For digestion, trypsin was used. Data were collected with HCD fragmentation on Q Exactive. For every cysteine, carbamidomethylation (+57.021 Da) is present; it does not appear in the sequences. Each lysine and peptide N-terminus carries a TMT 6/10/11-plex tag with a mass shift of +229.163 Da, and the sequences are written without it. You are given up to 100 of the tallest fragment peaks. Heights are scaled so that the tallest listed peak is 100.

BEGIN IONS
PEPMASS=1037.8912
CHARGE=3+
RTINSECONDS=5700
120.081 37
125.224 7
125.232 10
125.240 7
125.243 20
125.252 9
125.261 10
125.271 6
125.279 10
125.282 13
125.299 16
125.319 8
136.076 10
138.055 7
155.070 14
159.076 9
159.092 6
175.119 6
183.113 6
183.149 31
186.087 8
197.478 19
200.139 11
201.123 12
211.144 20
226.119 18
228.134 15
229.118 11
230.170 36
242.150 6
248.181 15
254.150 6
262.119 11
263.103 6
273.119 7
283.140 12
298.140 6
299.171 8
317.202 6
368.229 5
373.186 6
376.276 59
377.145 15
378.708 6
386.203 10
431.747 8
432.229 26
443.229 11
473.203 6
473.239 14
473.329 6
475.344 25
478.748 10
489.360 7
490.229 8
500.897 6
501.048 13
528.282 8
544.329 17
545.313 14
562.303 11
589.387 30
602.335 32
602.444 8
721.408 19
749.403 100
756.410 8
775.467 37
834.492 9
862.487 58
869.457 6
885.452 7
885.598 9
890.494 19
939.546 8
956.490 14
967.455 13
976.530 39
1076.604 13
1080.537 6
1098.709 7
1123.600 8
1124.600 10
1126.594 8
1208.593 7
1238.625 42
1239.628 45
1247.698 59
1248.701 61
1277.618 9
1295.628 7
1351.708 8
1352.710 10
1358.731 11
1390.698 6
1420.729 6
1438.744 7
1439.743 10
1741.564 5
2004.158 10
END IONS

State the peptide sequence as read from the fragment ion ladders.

In neutral form, the 3+ precursor at m/z 1037.8912 has a mass of 3110.652 Da.

y series, read from the C-terminus, starting from water plus a proton (19.018):
y1 376.276: +357.258 = K(+229.16)
y2 475.344: +99.068 = V
y3 589.387: +114.043 = N
y4 775.467: +186.080 = W
y5 890.494: +115.027 = D
y? 1247.698: +357.204 = a gap (residues unknown)
From the last y ion up to MH+: 1863.96 = a gap (residues unknown)

b-ion ladder, read starting at the N-terminus, from a single proton (1.007):
b1 317.202: +316.195 = S with the terminal +229.16
b2 432.229: +115.027 = D
b3 545.313: +113.084 = L/I
b4 602.335: +57.022 = G
b5 749.403: +147.068 = F
b6 862.487: +113.084 = L/I
b7 976.530: +114.043 = N
b8 1123.600: +147.070 = F
b9 1238.625: +115.025 = D
b10 1351.708: +113.083 = L/I
b11 1438.744: +87.036 = S

From b 1438.744, y 1247.698 and the neutral mass: 426.22 = a gap (residues unknown)

The steps fix SDLGFLNFDLS[426.22 Da][357.204 Da]DWNVK, where a mass stands for residues that they leave open. Leu and Ile weigh the same, so both are written L.

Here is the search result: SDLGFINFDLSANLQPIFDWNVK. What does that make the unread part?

Gap 426.22 -> ANLQ (426.223)
Gap 357.204 -> PIF (357.205)
Total: 3110.648 Da calculated, 3110.652 Da from the precursor.

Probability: 99%
Labelled peaks: 120.081 [imm F]; 159.076 [internal-SA]; 159.092 [imm W]; 183.113 [internal-LS-H2O]; 183.149 [internal-PI-CO]; 186.087 [internal-AN]; 200.139 [internal-IN-CO]; 201.123 [internal-LS]; 211.144 [internal-PI]; 226.119 [internal-QP]; 228.134 [internal-IN]; 229.118 [internal-DL]; 230.170 [intact tag]; 242.150 [internal-LQ]; 262.119 [internal-NF]; 263.103 [internal-FD]; 273.119 [internal-SAN]; 299.171 [internal-ANL]; 317.202 [b1]; 376.276 [y1]; 377.145 [internal-NFD]; 386.203 [internal-LSAN]; 432.229 [b2]; 473.239 [internal-PIFD]; 475.344 [y2]; 490.229 [internal-INFD]; 545.313 [b3]; 589.387 [y3]; 602.335 [b4]; 721.408 [a5]; 749.403 [b5]; 775.467 [y4]; 834.492 [a6]; 862.487 [b6]; 890.494 [y5]; 976.530 [b7]; 1123.600 [b8]; 1124.600 [b8 isotope]; 1238.625 [b9]; 1239.628 [b9 isotope]; 1247.698 [y8]; 1248.701 [y8 isotope]; 1351.708 [b10]; 1352.710 [b10 isotope]; 1358.731 [y9-NH3]; 1420.729 [b11-H2O]; 1438.744 [b11]; 1439.743 [b11 isotope]